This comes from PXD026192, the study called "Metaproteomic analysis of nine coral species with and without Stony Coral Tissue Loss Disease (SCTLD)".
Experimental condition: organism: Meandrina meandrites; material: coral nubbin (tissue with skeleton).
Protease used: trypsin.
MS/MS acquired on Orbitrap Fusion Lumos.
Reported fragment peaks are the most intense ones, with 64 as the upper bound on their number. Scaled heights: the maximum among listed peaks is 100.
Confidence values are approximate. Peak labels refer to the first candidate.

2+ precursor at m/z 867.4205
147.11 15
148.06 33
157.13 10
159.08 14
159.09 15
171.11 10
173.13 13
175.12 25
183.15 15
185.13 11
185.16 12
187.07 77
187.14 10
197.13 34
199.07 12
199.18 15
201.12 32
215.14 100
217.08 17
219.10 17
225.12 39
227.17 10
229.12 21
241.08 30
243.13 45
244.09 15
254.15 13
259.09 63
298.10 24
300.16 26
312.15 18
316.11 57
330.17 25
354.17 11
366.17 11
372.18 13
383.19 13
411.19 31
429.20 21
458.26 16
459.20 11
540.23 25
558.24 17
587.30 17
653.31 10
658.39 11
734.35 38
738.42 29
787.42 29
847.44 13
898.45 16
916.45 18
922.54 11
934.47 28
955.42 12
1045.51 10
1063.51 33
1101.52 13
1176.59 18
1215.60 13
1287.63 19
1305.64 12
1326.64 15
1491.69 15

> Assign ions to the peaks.
215.14	a2
187.07	int(GE)
259.09	y2-H2O
316.11	int(GEE)
243.13	b2
225.12	b2-H2O
734.35	y6
1063.51	y9
148.06	y1
201.12	int(SL)
411.19	b4-H2O
934.47	y8
300.16	b3
540.23	b5-H2O
330.17	int(LES)
298.10	int(GEE-H2O)
429.20	b4
1287.63	y11-H2O
1176.59	y10
916.45	y8-H2O
312.15	int(LES-H2O)
217.08	int(ES)
558.24	b5
458.26	int(ESLK)
1326.64	b12-H2O
1491.69	y13
159.08	int(GE-CO)
173.13	int(SL-CO)
847.44	y7
1215.60	b11
372.18	y3-H2O
1305.64	y11
199.07	int(ES-H2O)
653.31	b6-H2O
1045.51	y9-H2O
171.11	int(LG)

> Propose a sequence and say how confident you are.
#1 ELGEELESLKSELEE	very strong

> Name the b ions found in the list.
b2, b3, b4, b5 and b11.

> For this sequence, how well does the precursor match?
m/z calculated: 867.4200. Resulting error: +0.6 ppm.

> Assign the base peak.
The identity of the m/z 215.14 peak is a2: the first 2 residues (EL), charge 1+, minus CO.

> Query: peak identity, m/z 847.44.
The signal at m/z 847.44 corresponds to y7, namely the last 7 residues (LKSELEE), charge 1+.